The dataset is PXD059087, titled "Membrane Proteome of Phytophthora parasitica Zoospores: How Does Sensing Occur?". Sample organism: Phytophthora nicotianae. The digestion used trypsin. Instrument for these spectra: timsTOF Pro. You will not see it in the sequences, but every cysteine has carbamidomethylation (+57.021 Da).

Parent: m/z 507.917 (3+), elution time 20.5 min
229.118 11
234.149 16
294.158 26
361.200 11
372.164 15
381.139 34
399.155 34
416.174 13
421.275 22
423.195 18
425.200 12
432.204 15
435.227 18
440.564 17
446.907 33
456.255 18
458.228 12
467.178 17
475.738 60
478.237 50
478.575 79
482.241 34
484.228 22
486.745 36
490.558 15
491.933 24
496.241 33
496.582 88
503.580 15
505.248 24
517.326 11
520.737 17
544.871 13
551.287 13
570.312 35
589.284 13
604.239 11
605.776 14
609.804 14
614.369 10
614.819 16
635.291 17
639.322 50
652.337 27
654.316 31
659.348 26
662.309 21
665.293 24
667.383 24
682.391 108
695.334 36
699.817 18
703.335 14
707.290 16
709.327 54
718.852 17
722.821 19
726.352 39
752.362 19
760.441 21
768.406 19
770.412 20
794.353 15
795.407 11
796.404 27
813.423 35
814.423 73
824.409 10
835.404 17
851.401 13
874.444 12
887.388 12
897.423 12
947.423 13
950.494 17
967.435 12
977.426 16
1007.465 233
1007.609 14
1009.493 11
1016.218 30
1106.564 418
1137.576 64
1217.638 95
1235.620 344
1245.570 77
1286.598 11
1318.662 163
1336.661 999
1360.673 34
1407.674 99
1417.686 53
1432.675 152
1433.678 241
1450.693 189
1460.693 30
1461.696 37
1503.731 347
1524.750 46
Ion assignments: 229.118 [int(EV)]; 234.149 [y2]; 294.158 [int(VGH)]; 399.155 [b4-NH3]; 416.174 [b4]; 425.200 [int(VGHM)]; 475.738 [y8++]; 551.287 [y5-H2O]; 609.804 [y11-NH3++]; 709.327 [b7]; 795.407 [y7-H2O]; 796.404 [y7-NH3]; 813.423 [y7]; 950.494 [y8]; 1106.564 [y10]; 1235.620 [y11]; 1318.662 [y12-H2O]; 1336.661 [y12]; 1432.675 [y13-H2O]; 1433.678 [y13-NH3]; 1450.693 [y13]
Matches: {"ANTEVGHMLTFSSK": 0.98}
PTMs: none
Elemental formula: C65H104N18O22S
Calculated mass: 1520.7293 Da